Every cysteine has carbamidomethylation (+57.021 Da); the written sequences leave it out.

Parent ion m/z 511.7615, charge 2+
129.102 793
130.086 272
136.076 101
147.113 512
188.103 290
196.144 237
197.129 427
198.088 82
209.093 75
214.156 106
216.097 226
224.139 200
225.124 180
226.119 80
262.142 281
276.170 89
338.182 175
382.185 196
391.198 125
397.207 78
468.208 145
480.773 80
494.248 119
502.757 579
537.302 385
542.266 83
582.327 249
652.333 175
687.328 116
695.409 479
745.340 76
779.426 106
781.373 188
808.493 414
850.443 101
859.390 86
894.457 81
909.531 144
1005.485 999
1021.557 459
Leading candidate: QLEDFKDK (0.99)
Mods: none
Molecular formula: C45H71N11O16
Intensity explained: 45%
Backbone bonds with an ion: 6 of 7
Protein's organism: Plasmodium falciparum
Measured neutral mass: 1021.508 Da
Identified fragments:
129.102 y1-H2O
502.757 precursor-H2O^2
147.113 y1
537.302 y4
262.142 y2
130.086 y1-NH3
224.139 b2-H2O
382.185 y6-H2O^2
781.373 y6
225.124 b2-NH3
652.333 y5
468.208 b4-H2O
391.198 y6^2
214.156 a2
859.390 b7-NH3
894.457 y7

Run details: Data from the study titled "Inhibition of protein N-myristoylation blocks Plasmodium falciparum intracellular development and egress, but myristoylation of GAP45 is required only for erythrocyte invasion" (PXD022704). The biological source of the sample is Plasmodium falciparum 3D7. The study tests how inhibiting N-myristoyltransferase with IMP-1002 during schizogony affects protein myristoylation in synchronized blood-stage Plasmodium falciparum. Parasites were metabolically labelled with the myristic acid analogue YnMyr for 11 hours (34 to 45 hours post-invasion) in the presence of IMP-1002 or DMSO. Labelled proteins were click-tagged, enriched on neutravidin and quantified label-free, with 3 biological replicates each injected 3 times. Conditions of this sample: strain: 3D7; material: schizont-stage parasites (saponin-lysed infected erythrocytes); treatment: vehicle (DMSO); time: 11 hours labelling, 34 to 45 hours post-invasion; medium: RPMI 1640 with Albumax II; extract: YnMyr-labelled proteins, neutravidin enriched. The digestion used trypsin. Measured on Q Exactive.